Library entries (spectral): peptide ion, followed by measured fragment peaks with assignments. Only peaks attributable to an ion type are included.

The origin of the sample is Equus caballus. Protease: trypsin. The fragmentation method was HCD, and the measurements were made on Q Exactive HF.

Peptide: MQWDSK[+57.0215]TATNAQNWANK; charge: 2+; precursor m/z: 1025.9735
159.091 = 257 <imm(W)>
243.081 = 123 <b2-17>
244.129 = 92 <y2-17>
260.106 = 999 <b2>
261.156 = 438 <y2>
332.193 = 446 <y3>
389.144 = 74 <int. WDS>
446.185 = 130 <b3>
518.272 = 318 <y4>
561.211 = 183 <b4>
574.260 = 100 <int. WDSK[+57.0215]>
615.284 = 74 <y5-17>
632.317 = 309 <y5>
648.247 = 95 <b5>
743.351 = 79 <y6-17>
745.874 = 198 <y13^2>
760.371 = 174 <y6>
767.344 = 73 <b13^2>
803.385 = 89 <y14^2>
816.338 = 82 <b6-17>
831.410 = 196 <y7>
833.359 = 87 <b6>
860.391 = 75 <b14^2>
887.904 = 142 <y15-17^2>
896.426 = 388 <y15^2>
916.401 = 68 <b7-18>
917.392 = 76 <b7-17>
934.410 = 223 <b7>
945.457 = 270 <y8>
951.944 = 107 <y16-17^2>
987.438 = 93 <b8-18>
1005.447 = 157 <b8>
1016.970 = 170 <p-18^2>
1017.464 = 288 <p-17^2>
1046.498 = 345 <y9>
1088.492 = 89 <b9-18>
1100.514 = 70 <y10-17>
1106.496 = 110 <b9>
1117.539 = 493 <y10>
1201.566 = 84 <y11-17>
1218.588 = 744 <y11>
1220.537 = 123 <b10>
1291.574 = 128 <b11>
1403.705 = 210 <y12>
1419.647 = 123 <b12>
1490.731 = 315 <y13>
1533.670 = 125 <b13>
1588.746 = 66 <y14-17>
1605.756 = 253 <y14>
1719.768 = 71 <b14>
1791.836 = 230 <y15>
How sure: 90%

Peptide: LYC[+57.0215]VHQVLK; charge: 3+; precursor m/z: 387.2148
129.102 = 309 <y1-18>
130.086 = 141 <y1-17>
136.076 = 554 <imm(Y)>
147.113 = 352 <y1>
244.165 = 999 <y4^2>
249.160 = 101 <a2>
260.196 = 92 <y2>
365.194 = 52 <int. VHQ>
442.242 = 122 <y7^2>
515.260 = 48 <y8-17^2>
523.775 = 111 <y8^2>
723.452 = 103 <y6>
How sure: 98%

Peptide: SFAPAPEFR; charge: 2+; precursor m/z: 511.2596
120.081 = 135 <imm(F)>
158.093 = 32 <y1-17>
175.119 = 131 <y1>
207.113 = 769 <a2>
235.108 = 619 <b2>
240.133 = 39 <int. APA>
274.645 = 163 <y4^2>
306.144 = 92 <b3>
322.188 = 141 <y2>
358.690 = 265 <y6^2>
394.210 = 46 <y7^2>
548.283 = 479 <y4>
619.318 = 214 <y5>
716.373 = 999 <y6>
787.410 = 313 <y7>
How sure: 99%